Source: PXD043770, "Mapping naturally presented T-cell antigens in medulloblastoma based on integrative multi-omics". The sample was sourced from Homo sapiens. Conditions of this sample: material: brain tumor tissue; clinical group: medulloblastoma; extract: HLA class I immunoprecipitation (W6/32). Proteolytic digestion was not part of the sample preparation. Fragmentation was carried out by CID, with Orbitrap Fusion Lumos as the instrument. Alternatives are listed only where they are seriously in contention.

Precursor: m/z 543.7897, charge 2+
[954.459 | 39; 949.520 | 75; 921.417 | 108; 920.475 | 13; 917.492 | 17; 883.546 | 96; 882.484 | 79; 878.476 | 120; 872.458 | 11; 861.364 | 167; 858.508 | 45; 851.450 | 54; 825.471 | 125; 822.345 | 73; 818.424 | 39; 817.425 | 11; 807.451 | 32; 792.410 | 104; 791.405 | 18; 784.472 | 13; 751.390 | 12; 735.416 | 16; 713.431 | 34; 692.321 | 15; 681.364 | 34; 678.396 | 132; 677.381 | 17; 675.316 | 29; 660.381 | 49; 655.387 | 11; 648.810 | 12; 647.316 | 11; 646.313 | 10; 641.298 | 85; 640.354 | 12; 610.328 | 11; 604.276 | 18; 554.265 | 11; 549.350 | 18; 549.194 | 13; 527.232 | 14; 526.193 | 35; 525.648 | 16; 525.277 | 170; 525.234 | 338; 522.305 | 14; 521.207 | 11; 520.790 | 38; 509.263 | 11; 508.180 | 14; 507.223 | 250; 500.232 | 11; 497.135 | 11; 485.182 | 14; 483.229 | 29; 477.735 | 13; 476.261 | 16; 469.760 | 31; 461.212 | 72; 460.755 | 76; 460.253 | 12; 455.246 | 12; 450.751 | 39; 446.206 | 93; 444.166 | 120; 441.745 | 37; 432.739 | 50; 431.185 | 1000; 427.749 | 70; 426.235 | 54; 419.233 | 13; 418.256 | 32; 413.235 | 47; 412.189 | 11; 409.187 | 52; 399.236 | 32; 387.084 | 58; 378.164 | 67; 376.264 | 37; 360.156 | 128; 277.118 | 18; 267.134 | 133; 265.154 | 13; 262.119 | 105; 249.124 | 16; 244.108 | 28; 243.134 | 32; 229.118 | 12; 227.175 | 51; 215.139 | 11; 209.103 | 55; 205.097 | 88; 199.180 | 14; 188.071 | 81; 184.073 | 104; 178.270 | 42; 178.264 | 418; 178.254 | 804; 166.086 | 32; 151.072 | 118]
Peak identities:
m/z 205.097: y(1)
m/z 262.119: y(2)
m/z 409.187: y(3)
m/z 878.476: y(7)
m/z 949.520: y(8)
m/z 209.103: b(2)
m/z 549.350: b(5)
m/z 678.396: b(6)
m/z 413.235: b(7)^2+
m/z 882.484: b(8)
m/z 441.745: b(8)^2+
m/z 244.108: y(2)-18
m/z 418.256: b(4)-18
m/z 660.381: b(6)-18
m/z 807.451: b(7)-18
m/z 432.739: b(8)-18^2+
Possible identities: {"HAKVLEFGW": "secure, 99%"}
Formula: C53H75N13O12
Precursor error: -0.9 ppm
Intensity explained: 14%
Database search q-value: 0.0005
From protein: Tensin-1 (TNS1, Q9HBL0)